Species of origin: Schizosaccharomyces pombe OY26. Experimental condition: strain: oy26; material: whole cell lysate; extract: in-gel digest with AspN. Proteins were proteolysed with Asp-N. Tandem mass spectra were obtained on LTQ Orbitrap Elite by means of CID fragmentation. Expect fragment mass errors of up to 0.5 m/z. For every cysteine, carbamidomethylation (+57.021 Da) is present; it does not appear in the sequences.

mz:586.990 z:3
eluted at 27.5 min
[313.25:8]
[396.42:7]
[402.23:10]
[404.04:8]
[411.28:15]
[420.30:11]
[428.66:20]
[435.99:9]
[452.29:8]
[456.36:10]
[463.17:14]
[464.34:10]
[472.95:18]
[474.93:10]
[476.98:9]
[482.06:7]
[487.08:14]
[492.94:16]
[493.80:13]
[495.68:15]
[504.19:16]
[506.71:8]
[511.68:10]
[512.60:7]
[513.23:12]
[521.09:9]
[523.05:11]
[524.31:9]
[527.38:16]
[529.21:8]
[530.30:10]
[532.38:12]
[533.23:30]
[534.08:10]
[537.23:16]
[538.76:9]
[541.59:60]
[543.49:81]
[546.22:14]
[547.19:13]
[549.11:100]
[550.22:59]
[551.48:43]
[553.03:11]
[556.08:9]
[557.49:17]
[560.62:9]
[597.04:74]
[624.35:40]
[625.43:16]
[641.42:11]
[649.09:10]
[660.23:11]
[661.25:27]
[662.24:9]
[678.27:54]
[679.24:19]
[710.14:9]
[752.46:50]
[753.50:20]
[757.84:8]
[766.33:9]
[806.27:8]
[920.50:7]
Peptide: ARLSPVKSNKQSSSRN
Probability correct: 0.99
Molecular formula: C71H127N27O25 | Calculated mass: 1757.9496 Da | Share of listed intensity explained: 40% | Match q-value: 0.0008 | Taxon: Schizosaccharomyces pombe | Specificity: one end was not made by the enzyme | Residues the ladder does not order: A1-R2, L3-V6, S13-N16
Explained peaks: 313.25 a_3 | 420.30 b_8++ | 463.17 y_4 | 504.19 y_9++ | 533.23 y_5-NH3 | 534.08 y_5-NH3 13C | 541.59 b_10++ | 550.22 y_5 | 624.35 b_6 | 625.43 b_6 13C | 649.09 b_12++ | 660.23 y_6-H2O | 661.25 y_6-NH3 | 662.24 y_6-NH3 13C | 678.27 y_6 | 679.24 y_6 13C | 752.46 b_7 | 753.50 b_7 13C | 766.33 y_14++ | 806.27 y_7 | 920.50 y_8